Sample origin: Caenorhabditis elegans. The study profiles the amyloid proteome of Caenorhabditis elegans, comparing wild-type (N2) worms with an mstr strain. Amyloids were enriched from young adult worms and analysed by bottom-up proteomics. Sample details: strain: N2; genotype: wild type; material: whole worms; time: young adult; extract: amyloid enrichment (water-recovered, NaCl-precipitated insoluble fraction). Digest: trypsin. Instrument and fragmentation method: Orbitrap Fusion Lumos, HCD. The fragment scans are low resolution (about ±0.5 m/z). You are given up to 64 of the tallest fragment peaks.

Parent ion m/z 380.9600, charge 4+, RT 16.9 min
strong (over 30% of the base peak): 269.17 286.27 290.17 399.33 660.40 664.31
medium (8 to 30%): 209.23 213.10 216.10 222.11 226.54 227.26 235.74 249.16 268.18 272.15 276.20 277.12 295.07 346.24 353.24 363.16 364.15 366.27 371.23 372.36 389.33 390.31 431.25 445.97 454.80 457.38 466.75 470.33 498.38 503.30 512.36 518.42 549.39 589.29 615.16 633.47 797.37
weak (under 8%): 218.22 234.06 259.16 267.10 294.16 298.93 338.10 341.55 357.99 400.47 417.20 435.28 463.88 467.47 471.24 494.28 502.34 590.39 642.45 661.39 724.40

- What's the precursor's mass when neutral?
  1519.811 Da, which is the difference m/z − 1.00728 multiplied by 4.

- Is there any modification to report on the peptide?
  No modification to report.

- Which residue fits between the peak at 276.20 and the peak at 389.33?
  It works out to 113.13, which fits leucine or isoleucine (L/I) (residue mass 113.08).

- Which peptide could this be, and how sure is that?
  1. ERLVPEHAAELTR - secure

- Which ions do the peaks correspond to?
  268.18 -> b2-H2O, 269.17 -> b2-NH3, 276.20 -> y2, 286.27 -> b2, 371.23 -> a3 or y3-H2O, 389.33 -> y3, 399.33 -> b3 or y7 2+, 431.25 -> b7 2+, 463.88 -> y8 2+, 466.75 -> b8 2+, 470.33 -> a4, 498.38 -> b4, 502.34 -> b9 2+, 512.36 -> y9 2+, 518.42 -> y4, 589.29 -> y5, 590.39 -> y5 13C, 642.45 -> y6-H2O, 660.40 -> y6, 661.39 -> y6 13C, 724.40 -> b6

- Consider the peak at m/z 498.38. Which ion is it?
  The peak at m/z 498.38 is the ion b4, which here means the first 4 residues (ERLV), charge 1+.